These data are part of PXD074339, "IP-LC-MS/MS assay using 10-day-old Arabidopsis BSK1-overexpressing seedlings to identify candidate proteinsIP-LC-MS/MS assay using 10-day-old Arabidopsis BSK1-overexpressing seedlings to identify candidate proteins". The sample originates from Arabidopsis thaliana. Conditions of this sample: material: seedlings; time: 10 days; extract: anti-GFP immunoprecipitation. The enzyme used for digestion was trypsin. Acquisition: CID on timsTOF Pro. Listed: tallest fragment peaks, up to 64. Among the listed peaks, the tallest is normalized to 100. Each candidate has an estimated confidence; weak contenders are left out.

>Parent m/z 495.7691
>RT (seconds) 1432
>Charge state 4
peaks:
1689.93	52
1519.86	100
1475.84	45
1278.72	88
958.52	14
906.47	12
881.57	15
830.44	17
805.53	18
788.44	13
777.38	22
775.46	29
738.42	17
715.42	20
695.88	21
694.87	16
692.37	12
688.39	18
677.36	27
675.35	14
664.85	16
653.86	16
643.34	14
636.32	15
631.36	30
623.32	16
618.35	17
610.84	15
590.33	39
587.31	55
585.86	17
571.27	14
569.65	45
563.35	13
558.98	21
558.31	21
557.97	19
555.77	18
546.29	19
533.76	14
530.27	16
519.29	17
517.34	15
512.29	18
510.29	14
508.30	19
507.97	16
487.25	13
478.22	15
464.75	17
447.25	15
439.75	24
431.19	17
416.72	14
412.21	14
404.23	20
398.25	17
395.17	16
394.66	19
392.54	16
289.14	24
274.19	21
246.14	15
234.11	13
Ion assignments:
m/z 274.19: y2+
m/z 590.33: y11++
m/z 631.36: y6+
m/z 675.35: b11++
m/z 688.39: y7+
m/z 1278.72: y12+
What it could be:
1. [Carbamidomethyl]-C[Carbamidomethyl]IWGKVTRPHGNSGVVR (confidence 25%)
2. C[Carbamidomethyl]IWGK[Carbamidomethyl]VTRPHGNSGVVR (confidence 10%)
The doubt is over which residue is modified.